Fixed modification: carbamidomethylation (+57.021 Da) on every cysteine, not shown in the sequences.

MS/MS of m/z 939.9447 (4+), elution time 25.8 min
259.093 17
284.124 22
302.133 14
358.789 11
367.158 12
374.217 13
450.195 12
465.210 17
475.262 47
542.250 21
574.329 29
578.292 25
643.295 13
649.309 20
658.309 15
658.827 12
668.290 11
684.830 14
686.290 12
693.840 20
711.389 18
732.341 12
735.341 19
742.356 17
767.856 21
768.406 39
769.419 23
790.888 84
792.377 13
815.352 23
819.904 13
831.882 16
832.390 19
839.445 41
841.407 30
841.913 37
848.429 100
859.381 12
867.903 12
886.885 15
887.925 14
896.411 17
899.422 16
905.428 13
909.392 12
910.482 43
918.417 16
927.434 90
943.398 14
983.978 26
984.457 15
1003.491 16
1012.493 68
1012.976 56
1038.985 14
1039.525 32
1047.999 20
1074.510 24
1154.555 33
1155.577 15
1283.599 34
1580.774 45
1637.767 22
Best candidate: AAQPHTEIPEGTTAEEAGIGDTPSLEDEAAGHVTQAR, almost certain
Precursor mass error: -0.4 ppm
Intensity explained: 70%
Cleavages seen: 20 of 36
Protein's organism: Homo sapiens
Order not fixed by the main ion series: A1-E7, P9-E10, G11-E16, G20-D21, S24-L25, Q35-R37
Fragment ions: int. EE = 259.093 | int. PEG = 284.124 | int. TAE = 302.133 | y3 = 374.217 | int. PHTE = 465.210 | y4 = 475.262 | y5 = 574.329 | int. PHTEI = 578.292 | b13-H2O++ = 658.309 | b14-H2O++ = 693.840 | y6 = 711.389 | b7 = 735.341 | y14++ = 742.356 | y7 = 768.406 | y15++ = 790.888 | b16++ = 831.882 | y16-H2O++ = 832.390 | y8 = 839.445 | y16++ = 841.407 | y16++ iso1 = 841.913 | b8 = 848.429 | y9 = 910.482 | y18-H2O++ = 918.417 | y18++ = 927.434 | y19++ = 983.978 | y20-H2O++ = 1003.491 | y20++ = 1012.493 | y21-H2O++ = 1038.985 | y10 = 1039.525 | y21++ = 1047.999 | b10 = 1074.510 | y11 = 1154.555 | y12 = 1283.599 | y15 = 1580.774

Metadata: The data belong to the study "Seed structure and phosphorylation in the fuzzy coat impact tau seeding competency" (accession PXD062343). The biological material was derived from Homo sapiens. The sample: treatment: GSK3 beta + SAPK4 (MAPK13) + CK1 delta kinases. Enzyme used for proteolysis: trypsin. Spectra were recorded on Orbitrap Exploris 480 using HCD fragmentation.